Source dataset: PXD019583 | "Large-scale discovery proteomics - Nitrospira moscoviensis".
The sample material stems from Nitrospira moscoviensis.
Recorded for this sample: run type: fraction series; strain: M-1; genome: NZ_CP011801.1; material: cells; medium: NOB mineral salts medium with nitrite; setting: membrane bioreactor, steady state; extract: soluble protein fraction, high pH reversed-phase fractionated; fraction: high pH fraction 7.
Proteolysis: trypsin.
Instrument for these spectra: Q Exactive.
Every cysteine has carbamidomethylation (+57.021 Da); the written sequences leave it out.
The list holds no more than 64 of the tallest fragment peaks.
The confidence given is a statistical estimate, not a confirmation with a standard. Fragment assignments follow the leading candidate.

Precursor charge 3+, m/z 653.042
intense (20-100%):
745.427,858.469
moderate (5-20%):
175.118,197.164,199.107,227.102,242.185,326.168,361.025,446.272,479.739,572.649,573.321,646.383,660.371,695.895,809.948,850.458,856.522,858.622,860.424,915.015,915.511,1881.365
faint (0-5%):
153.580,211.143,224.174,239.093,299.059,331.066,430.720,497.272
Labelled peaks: no assignments
Top candidate: no peptide assigned
Precursor neutral mass: 1956.104 Da